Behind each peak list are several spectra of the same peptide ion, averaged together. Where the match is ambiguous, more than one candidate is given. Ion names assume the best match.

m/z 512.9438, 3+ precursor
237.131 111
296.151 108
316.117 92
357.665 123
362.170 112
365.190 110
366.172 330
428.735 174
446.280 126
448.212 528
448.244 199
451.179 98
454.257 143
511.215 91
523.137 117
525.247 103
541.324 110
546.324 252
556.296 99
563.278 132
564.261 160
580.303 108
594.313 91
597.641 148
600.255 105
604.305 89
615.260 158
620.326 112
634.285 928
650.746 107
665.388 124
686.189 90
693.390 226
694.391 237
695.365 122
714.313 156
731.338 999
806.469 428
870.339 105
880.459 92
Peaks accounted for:
448.212	y4
634.285	y5 +W
731.338	y6 +P
366.172	y6++
594.313	y10++
237.131	b2 +VH
693.390	b6
806.469	b7 +L
714.313	y6-NH3
357.665	y6-NH3++
546.324	b5-H2O
665.388	a6
Peptide call: VHITLELPWSADR (firm)
PTMs: none
Intensity explained: 55%

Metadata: The biological source of the sample is Zea mays. Note that fragmentation was by CID.